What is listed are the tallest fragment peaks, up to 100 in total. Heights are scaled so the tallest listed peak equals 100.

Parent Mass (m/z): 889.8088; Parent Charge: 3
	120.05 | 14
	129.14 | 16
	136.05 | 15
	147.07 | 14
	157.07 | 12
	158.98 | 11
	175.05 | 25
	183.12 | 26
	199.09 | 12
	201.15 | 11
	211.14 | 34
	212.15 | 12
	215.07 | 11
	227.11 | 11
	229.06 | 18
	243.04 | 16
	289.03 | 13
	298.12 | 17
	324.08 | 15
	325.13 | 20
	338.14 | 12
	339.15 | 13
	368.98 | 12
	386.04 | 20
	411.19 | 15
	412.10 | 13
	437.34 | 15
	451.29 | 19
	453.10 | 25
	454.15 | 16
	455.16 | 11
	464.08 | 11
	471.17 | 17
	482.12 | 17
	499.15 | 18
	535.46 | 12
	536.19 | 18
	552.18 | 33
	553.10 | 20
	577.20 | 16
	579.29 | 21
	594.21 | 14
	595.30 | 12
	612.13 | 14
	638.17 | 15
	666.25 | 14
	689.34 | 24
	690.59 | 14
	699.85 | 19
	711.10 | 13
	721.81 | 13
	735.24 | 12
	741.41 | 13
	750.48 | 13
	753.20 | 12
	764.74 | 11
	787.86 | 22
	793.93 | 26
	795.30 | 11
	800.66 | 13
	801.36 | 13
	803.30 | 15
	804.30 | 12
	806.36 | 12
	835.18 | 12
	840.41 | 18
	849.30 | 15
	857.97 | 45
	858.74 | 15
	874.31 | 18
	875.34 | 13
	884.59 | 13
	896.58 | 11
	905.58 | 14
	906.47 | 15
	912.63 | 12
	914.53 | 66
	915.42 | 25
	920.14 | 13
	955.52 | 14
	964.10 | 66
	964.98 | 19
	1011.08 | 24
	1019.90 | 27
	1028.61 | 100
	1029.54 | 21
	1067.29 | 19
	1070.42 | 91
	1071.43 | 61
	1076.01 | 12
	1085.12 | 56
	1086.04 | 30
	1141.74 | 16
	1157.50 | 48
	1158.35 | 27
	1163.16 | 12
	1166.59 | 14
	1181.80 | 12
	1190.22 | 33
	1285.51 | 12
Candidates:
  SSNPLLEVINTTLQSPVANHTLYR	0.99
PTMs: none
Chemical formula: C117H191N33O38
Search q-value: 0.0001
From protein: Mediator of RNA polymerase II transcription subunit 15 (MED15, Q9Y149)
Location: 562-585
Species: Drosophila melanogaster
Neutral mass: 2666.405 Da
Residues the ladder does not order: S1-N3, P16-V17
Annotated peaks: 136.05 imm. Y; 157.07 y1-H2O or b2-H2O; 175.05 y1; 289.03 b3; 338.14 y2; 386.04 b4; 451.29 y3; 471.17 a5; 482.12 b5-NH3; 499.15 b5; 552.18 y4; 594.21 b6-H2O; 689.34 y5; 699.85 y12^2; 750.48 y13^2; 801.36 y14^2; 803.30 y6; 840.41 b8; 857.97 y15^2; 874.31 y7; 914.53 y16^2; 964.10 y17^2; 1028.61 y18^2; 1070.42 y9; 1071.43 y9 isotope; 1085.12 y19^2; 1141.74 y20^2; 1157.50 y10; 1158.35 y10 isotope; 1190.22 y21^2; 1285.51 y11

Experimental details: The study covers Drosophila melanogaster and Homo sapiens. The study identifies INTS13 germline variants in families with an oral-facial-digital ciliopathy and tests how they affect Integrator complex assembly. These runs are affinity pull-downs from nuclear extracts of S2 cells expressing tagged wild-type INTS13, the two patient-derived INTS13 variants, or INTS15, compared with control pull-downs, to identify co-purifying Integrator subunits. Recorded for this sample: strain: S2. For digestion, trypsin was used. What were the spectra measured on? Orbitrap Fusion. The fragment scans are low resolution (about ±0.5 m/z).